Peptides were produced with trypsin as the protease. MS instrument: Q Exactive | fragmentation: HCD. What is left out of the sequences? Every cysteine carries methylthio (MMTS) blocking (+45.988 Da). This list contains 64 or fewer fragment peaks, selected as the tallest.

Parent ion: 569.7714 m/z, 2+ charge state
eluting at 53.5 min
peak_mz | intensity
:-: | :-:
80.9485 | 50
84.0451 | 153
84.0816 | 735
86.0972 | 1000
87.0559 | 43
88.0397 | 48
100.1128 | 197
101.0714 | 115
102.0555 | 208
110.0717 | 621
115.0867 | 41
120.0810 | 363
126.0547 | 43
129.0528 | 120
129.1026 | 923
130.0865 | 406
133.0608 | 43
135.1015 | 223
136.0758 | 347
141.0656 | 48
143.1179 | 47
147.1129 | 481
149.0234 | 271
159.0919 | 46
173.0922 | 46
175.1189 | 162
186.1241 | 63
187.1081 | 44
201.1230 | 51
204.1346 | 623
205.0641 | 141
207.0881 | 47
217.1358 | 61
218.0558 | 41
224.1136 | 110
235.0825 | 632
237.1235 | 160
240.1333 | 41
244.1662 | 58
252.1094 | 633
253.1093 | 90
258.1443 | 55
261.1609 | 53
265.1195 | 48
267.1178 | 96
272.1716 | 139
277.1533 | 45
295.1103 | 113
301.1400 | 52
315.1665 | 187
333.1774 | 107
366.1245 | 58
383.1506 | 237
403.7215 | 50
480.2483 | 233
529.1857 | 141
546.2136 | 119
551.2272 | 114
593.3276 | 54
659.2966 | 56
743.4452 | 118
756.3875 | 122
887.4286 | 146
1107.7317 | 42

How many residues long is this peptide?
Residues: 9.

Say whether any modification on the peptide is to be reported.
The answer is no.

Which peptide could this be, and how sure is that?
- NHMYLFEGK, 99%

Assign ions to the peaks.
86.0972 imm(L/I); 129.1026 y1-H2O; 84.0816 imm(K-NH3); 252.1094 b2; 235.0825 b2-NH3; 204.1346 y2; 110.0717 imm(H); 147.1129 y1; 130.0865 y1-NH3; 120.0810 imm(F); 136.0758 imm(Y); 383.1506 b3; 480.2483 y4; 102.0555 imm(E); 315.1665 y3-H2O; 84.0451 imm(E-H2O); 887.4286 y7; 529.1857 b4-NH3; 756.3875 y6; 546.2136 b4; 295.1103 internal MY; 224.1136 a2; 333.1774 y3; 267.1178 internal MY-CO; 186.1241 y2-H2O; 366.1245 b3-NH3; 659.2966 b5; 593.3276 y5; 261.1609 internal LF; 277.1533 internal YL; 187.1081 y2-NH3; 87.0559 a1